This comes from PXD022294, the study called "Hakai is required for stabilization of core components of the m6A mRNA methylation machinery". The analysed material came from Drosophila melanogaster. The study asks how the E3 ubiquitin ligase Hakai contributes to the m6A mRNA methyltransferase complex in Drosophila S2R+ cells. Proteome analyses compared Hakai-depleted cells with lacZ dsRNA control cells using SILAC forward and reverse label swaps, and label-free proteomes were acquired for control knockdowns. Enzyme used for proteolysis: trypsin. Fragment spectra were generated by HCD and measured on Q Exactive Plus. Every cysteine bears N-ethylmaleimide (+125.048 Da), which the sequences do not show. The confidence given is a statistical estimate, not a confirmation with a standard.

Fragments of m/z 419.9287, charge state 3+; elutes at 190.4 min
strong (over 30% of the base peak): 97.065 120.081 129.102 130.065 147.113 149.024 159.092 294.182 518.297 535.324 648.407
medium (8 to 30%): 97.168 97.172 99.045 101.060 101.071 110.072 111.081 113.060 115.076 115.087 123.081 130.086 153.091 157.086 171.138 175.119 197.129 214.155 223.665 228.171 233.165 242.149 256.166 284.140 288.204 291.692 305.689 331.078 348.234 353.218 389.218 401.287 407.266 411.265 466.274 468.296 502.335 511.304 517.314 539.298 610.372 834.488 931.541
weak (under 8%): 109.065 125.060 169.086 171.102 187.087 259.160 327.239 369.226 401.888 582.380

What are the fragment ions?
129.102 (y1-H2O+) | 120.081 (imm. F) | 294.182 (y2+) | 535.324 (y4+) | 518.297 (y4-NH3+) | 147.113 (y1+) | 159.092 (imm. W) | 648.407 (y5+) | 466.274 (y7++) | 407.266 (y3+) | 610.372 (b5+) | 517.314 (y4-H2O+) | 511.304 (internal-KVPW) | 228.171 (b2+) | 931.541 (y7+) | 130.086 (y1-NH3+) | 101.071 (imm. Q) | 305.689 (b5++) | 389.218 (internal-QIF) | 834.488 (y6+) | 327.239 (b3+) | 582.380 (a5+)

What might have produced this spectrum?
  VKVPWLQIFK [0.99]